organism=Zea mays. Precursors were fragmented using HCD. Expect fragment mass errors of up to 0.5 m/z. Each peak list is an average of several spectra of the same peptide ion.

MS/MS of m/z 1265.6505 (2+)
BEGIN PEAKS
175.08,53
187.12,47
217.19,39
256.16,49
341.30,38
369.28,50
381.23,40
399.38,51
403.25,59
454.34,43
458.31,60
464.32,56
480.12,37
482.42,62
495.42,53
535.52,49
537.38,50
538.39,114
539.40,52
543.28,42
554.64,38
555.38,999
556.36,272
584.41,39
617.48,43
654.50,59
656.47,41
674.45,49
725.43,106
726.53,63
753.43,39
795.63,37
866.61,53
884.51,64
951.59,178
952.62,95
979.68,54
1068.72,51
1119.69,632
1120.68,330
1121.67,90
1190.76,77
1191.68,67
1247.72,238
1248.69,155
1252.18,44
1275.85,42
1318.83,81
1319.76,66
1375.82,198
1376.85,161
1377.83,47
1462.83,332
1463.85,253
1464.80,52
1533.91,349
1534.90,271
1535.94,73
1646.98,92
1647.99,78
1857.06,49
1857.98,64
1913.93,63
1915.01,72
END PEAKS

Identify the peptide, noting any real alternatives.
SEGEITGPLLASGAGAPAPEAVPPWR
Match probability: 99%

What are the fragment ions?
y1 at 175.08 | y3 at 458.31 | y4 at 555.38 | y5 at 654.50 | y6 at 725.43 | y8 at 951.59 | y10 at 1119.69 | y11 at 1190.76 | y12 at 1247.72 | y13 at 1318.83 | y14 at 1375.82 | y15 at 1462.83 | y16 at 1533.91 | y17 at 1646.98 | y19 at 1857.06 | b2 at 217.19 | b4 at 403.25 | b6 at 617.48 | b7 at 674.45 | b9 at 884.51 | b11 at 1068.72 | y4-H2O at 537.38 | y4-NH3 at 538.39 | b3-H2O at 256.16 | b7-H2O at 656.47 | b8-H2O at 753.43 | b9-H2O at 866.61 | b10-H2O at 979.68 | y4-NH3 M+1 at 539.40 | y4 M+1 at 556.36 | y6 M+1 at 726.53 | y8 M+1 at 952.62 | y10 M+1 at 1120.68 | y11 M+1 at 1191.68 | y12 M+1 at 1248.69 | y13 M+1 at 1319.76 | y14 M+1 at 1376.85 | y15 M+1 at 1463.85 | y16 M+1 at 1534.90 | y17 M+1 at 1647.99 | y19 M+1 at 1857.98